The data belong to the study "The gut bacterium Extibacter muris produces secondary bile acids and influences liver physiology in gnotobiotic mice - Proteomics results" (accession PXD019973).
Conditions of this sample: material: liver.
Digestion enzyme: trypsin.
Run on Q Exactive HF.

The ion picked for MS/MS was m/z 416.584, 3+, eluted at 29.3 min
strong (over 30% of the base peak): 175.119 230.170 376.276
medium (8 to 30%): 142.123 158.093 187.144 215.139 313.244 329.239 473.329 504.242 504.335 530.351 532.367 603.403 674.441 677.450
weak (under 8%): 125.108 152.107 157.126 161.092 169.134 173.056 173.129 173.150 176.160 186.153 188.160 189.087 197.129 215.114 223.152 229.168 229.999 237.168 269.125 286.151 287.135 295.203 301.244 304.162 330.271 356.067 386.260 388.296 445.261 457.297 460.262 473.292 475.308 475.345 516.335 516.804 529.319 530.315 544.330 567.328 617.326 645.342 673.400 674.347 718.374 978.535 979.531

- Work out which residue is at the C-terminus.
  Lysine, i.e. K.

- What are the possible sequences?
  DK(tmt)GDAGVK(tmt) (99%)

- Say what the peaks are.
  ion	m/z
cleaved tag	230.170
y1	376.276
b2	473.292
y2	475.345
b3	530.315
y3	532.367
y4	603.403
b4	645.342

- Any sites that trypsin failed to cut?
  1, C-terminal to K2.